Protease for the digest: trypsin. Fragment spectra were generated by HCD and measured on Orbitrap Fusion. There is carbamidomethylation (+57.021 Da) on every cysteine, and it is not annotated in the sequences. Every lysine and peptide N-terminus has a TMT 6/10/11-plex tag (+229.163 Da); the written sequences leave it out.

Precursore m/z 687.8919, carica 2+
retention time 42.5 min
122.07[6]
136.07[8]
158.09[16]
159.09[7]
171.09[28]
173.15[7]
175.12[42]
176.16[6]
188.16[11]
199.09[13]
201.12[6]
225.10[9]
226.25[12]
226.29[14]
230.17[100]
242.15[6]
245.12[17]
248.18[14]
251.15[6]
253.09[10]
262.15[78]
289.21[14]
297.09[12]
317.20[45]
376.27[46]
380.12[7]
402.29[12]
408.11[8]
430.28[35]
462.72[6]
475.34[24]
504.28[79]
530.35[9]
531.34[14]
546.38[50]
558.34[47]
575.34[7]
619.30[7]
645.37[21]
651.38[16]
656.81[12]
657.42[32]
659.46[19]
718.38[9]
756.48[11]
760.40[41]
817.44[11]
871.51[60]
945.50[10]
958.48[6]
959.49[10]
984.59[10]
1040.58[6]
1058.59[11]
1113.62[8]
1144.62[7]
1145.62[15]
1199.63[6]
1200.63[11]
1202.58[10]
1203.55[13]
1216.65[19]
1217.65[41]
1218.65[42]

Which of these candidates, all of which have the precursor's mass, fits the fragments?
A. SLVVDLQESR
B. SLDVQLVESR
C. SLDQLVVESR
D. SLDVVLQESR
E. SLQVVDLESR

E

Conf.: confident
Fragment annotation:
- y1-NH3, 158.09
- y1, 175.12
- cleaved tag, 230.17
- int. LQ, 242.15
- y2-NH3, 245.12
- y2, 262.15
- a1, 289.21
- b1, 317.20
- a2, 402.29
- b2, 430.28
- y4, 504.28
- a3, 530.35
- b3, 558.34
- y5, 619.30
- b4, 657.42
- y6, 718.38
- b5, 756.48
- y7, 817.44
- b6, 871.51
- y8, 945.50
- b7, 984.59
- y9-H2O, 1040.58
- y9, 1058.59
- b8, 1113.62